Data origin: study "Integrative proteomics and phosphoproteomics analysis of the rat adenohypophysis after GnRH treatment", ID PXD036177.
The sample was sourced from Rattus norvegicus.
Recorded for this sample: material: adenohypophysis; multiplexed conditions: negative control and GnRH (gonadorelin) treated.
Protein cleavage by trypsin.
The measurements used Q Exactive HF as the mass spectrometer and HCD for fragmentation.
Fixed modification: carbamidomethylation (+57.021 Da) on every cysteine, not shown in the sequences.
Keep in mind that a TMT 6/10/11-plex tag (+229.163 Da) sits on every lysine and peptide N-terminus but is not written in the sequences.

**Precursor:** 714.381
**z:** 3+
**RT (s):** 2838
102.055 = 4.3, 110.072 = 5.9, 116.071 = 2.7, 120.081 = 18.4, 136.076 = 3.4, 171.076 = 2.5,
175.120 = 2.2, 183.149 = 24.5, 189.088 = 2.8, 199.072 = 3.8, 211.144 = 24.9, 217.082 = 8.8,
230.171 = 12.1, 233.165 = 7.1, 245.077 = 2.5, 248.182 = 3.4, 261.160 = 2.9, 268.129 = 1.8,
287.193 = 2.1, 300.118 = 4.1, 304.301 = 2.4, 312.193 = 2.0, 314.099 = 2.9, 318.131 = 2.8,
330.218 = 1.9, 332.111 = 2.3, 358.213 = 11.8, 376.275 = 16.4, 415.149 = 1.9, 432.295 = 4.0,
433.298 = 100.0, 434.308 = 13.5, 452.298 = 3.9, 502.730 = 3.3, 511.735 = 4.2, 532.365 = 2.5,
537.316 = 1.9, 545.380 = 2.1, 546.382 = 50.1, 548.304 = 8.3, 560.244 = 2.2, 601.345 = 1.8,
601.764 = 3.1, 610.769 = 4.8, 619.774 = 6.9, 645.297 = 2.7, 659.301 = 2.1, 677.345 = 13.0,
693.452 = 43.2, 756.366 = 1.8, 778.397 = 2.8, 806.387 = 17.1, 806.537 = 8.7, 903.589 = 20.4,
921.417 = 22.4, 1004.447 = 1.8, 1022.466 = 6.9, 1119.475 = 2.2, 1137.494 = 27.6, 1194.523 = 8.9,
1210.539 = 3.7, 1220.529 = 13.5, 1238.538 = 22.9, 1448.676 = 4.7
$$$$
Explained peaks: 376.28 y1, 433.30 y2, 546.38 y3, 693.45 y4, 806.54 y5, 903.59 y6, 452.30 y6²⁺, 287.19 b1, 548.30 b3, 677.35 b4, 806.39 b5, 921.42 b6, 1022.47 b7, 1137.49 b8, 1238.54 b9, 1448.68 b11, 1004.45 b7-H2O, 1119.48 b8-H2O, 1220.53 b9-H2O, 778.40 a5, 1210.54 a9, 183.15 internal-PL-CO, 189.09 internal-DT-CO, 199.07 internal-DT-H2O, 211.14 internal-PL, 217.08 internal-DT, 233.17 internal-LF-CO, 245.08 internal-ED, 261.16 internal-LF, 300.12 internal-TDT-H2O, 312.19 internal-TPL, 314.10 internal-DTD-H2O, 318.13 internal-TDT, 332.11 internal-DTD, 358.21 internal-PLF, 102.06 immonium E, 120.08 immonium F, 230.17 cleaved tag
Peptide candidates:
1. GFNEEDTDTPLFIGK (confident)
Modified residues: only the fixed ones
Elemental formula: C91[13C]8H151N19[15N]2O31
Intensity explained: 85%
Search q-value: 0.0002
Precursor neutral mass: 2140.121 Da
Order not fixed by the main ion series: F2-N3